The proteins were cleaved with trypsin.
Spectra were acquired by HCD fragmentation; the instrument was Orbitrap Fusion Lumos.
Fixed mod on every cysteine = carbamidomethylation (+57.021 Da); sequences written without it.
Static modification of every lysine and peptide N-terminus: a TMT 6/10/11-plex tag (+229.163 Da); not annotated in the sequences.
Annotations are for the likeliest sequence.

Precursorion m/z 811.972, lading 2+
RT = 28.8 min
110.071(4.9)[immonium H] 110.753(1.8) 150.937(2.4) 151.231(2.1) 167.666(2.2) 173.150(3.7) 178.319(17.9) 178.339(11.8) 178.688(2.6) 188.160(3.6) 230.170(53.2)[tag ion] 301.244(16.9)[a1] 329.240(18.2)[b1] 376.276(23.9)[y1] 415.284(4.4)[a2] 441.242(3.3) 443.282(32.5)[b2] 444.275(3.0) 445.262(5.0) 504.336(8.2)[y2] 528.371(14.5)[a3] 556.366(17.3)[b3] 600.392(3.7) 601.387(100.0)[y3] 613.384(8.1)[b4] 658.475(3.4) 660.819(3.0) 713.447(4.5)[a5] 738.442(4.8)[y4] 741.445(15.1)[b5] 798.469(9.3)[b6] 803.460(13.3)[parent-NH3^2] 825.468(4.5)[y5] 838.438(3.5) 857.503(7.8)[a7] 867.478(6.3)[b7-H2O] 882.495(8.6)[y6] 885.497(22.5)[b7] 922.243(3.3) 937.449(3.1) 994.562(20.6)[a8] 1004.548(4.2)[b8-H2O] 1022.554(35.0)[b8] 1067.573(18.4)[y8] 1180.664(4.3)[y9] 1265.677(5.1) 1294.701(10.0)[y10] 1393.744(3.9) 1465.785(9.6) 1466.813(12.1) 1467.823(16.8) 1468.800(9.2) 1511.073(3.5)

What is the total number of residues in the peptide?
A total of 11 residues.

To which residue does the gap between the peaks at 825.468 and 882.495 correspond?
The spacing comes out at 57.027. That corresponds to glycine (G), residue mass 57.021.

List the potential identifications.
VNIGQGSHPQK
Certainty: high
Not ruled out: none found

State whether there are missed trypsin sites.
No missed cleavages.

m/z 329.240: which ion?
Identity of m/z 329.240: b1 - the first residue (V), charge 1+.

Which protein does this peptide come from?
Filamin-B (FLNB, O75369), residues 734 to 744.